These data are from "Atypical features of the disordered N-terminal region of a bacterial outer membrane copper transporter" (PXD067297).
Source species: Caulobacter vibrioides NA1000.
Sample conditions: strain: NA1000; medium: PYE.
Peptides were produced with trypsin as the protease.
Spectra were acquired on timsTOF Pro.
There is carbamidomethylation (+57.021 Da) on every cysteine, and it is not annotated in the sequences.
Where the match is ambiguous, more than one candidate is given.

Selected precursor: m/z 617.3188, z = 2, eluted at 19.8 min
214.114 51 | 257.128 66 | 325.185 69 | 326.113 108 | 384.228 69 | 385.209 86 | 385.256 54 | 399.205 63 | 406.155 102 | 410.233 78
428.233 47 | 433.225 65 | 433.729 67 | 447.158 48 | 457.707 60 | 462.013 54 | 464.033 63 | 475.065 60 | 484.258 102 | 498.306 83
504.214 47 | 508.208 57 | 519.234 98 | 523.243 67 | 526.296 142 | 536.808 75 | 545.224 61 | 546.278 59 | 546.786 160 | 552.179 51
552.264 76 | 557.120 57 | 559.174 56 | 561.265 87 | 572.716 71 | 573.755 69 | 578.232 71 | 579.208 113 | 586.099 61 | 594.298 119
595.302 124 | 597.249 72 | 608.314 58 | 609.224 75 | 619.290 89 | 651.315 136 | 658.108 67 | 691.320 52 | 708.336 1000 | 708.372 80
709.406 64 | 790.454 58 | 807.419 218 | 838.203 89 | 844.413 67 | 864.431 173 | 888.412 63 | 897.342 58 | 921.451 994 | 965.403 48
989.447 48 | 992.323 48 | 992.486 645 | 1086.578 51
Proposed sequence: AAVAGGVGGANYAR
Confidence: secure, 99%
PTMs: none; Formula: C52H84N18O17; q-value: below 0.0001; From protein: Killing protein CdzD (cdzD, A0A0H3J1I9); Location: 25-38; Measured neutral mass: 1232.623 Da; Peptide ends: one end was not made by the enzyme
Assigned peaks:
214.114 51 [?] | 257.128 66 [?] | 325.185 69 [?] | 326.113 108 [?] | 384.228 69 [?] | 385.209 86 [?] | 385.256 54 [?] | 399.205 63 [?] | 406.155 102 [?] | 410.233 78 [?]
428.233 47 [?] | 433.225 65 [?] | 433.729 67 [?] | 447.158 48 [?] | 457.707 60 [?] | 462.013 54 [?] | 464.033 63 [?] | 475.065 60 [?] | 484.258 102 [?] | 498.306 83 [?]
504.214 47 [?] | 508.208 57 [?] | 519.234 98 [?] | 523.243 67 [?] | 526.296 142 [b7] | 536.808 75 [?] | 545.224 61 [?] | 546.278 59 [y12²⁺] | 546.786 160 [?] | 552.179 51 [?]
552.264 76 [?] | 557.120 57 [?] | 559.174 56 [?] | 561.265 87 [?] | 572.716 71 [?] | 573.755 69 [?] | 578.232 71 [?] | 579.208 113 [?] | 586.099 61 [?] | 594.298 119 [y5]
595.302 124 [?] | 597.249 72 [?] | 608.314 58 [precursor-H2O²⁺] | 609.224 75 [?] | 619.290 89 [?] | 651.315 136 [y6] | 658.108 67 [?] | 691.320 52 [y7-NH3] | 708.336 1000 [y7] | 708.372 80 [?]
709.406 64 [?] | 790.454 58 [?] | 807.419 218 [y8] | 838.203 89 [?] | 844.413 67 [?] | 864.431 173 [y9] | 888.412 63 [?] | 897.342 58 [?] | 921.451 994 [y10] | 965.403 48 [?]
989.447 48 [?] | 992.323 48 [?] | 992.486 645 [y11] | 1086.578 51 [?]